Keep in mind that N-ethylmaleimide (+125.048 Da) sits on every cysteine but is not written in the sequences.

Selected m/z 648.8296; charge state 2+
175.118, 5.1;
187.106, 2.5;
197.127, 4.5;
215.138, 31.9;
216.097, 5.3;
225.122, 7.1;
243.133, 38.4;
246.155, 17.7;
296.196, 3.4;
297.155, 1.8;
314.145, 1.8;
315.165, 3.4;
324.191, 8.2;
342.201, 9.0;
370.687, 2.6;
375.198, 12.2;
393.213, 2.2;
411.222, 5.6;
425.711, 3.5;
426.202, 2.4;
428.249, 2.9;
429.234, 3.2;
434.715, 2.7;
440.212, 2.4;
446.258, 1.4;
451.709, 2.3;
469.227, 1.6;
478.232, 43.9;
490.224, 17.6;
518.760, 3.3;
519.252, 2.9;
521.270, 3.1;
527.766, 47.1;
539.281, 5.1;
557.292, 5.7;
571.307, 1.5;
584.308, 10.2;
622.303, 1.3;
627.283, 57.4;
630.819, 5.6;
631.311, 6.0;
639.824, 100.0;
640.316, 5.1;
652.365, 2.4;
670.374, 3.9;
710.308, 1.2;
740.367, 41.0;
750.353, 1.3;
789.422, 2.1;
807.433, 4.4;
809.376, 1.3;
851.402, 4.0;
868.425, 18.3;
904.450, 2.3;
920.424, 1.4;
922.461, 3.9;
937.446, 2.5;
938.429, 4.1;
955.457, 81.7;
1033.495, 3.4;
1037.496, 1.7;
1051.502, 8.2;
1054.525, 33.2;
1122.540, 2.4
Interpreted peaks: 639.82 (precursor-18^2) | 955.46 (y8) | 627.28 (y5) | 527.77 (y9^2) | 478.23 (y8^2) | 740.37 (y6) | 243.13 (b2) | 1054.53 (y9) | 215.14 (a2) | 868.43 (y7) | 246.16 (y2) | 490.22 (y4) | 375.20 (y3) | 584.31 (y10^2) | 342.20 (b3) | 1051.50 (b9) | 324.19 (b3-18) | 225.12 (b2-18) | 557.29 (b5) | 411.22 (b4-18) | 216.10 (int(SQ)) | 539.28 (b5-18) | 175.12 (y1) | 640.32 (precursor-17^2) | 807.43 (b7) | 938.43 (y8-17) | 851.40 (y7-17) | 922.46 (b8) | 670.37 (b6) | 425.71 (y7-18^2) | 1033.50 (b9-18) | 315.17 (int(VSQ)) | 518.76 (y9-18^2) | 429.23 (b4) | 519.25 (y9-17^2) | 428.25 (int(LVSQ)) | 434.72 (y7^2) | 370.69 (y6^2) | 187.11 (int(VS)) | 937.45 (y8-18) | 426.20 (y7-17^2) | 1122.54 (b10) | 652.37 (b6-18) | 904.45 (b8-18) | 789.42 (b7-18) | 297.16 (int(VSQ-18)) | 314.15 (y5^2) | 1037.50 (y9-17) | 469.23 (y8-18^2)
Call: ELVSQIHDEAR, probability 99%
Modified residues: none; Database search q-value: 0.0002; Neutral mass: 1295.645 Da; Residues whose order the peaks leave open: none

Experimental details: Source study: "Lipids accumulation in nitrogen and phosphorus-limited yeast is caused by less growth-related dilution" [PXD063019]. The study covers Yarrowia lipolytica and Rhodotorula toruloides. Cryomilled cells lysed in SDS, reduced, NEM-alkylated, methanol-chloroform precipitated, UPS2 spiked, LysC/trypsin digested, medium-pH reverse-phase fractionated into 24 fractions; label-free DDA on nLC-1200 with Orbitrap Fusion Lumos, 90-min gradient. Sample conditions: strain: IFO0880; material: cells; method: label-free data-dependent acquisition, Orbitrap Fusion Lumos. Proteins were proteolysed with trypsin. Fragmentation was done with HCD.